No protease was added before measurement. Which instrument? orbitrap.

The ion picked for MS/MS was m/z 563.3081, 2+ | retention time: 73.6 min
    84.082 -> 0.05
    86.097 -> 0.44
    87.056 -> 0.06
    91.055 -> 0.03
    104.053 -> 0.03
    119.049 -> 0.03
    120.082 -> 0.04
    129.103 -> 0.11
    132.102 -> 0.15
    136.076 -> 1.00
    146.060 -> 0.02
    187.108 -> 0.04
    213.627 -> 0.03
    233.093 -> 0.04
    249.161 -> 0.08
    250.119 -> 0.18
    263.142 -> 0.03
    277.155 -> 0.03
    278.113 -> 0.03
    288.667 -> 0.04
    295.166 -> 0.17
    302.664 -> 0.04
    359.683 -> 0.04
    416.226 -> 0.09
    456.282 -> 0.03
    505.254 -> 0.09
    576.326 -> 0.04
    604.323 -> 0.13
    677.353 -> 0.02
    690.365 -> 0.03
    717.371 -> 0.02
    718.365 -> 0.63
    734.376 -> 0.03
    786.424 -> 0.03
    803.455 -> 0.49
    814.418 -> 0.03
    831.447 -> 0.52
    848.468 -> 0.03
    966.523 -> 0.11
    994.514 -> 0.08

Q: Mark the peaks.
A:
  132.102 y1+ +I
  295.166 y2+ +Y
  505.254 b4+
  604.323 b5+ +V
  302.664 b5++
  718.365 b6+ +N
  359.683 b6++
  831.447 b7+ +L
  416.226 b7++
  994.514 b8+ +Y
  277.155 y2-H2O+
  814.418 b7-NH3+
  576.326 a5+
  690.365 a6+
  803.455 a7+
  966.523 a8+
  86.097 imm. L/I
  87.056 imm. N
  136.076 imm. Y

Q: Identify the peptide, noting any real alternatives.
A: RYQGVNLYI - almost certain

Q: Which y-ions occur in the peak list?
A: y1 and y2.

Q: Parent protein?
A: Polyadenylate-binding protein 4 (PABPC4, Q13310), residues 290 to 298.

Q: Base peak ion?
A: The peak at m/z 136.076 comes from imm. Y, that is, the immonium ion of tyrosine.

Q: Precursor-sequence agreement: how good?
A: Calculated m/z 563.3062 implies an error of +3.4 ppm.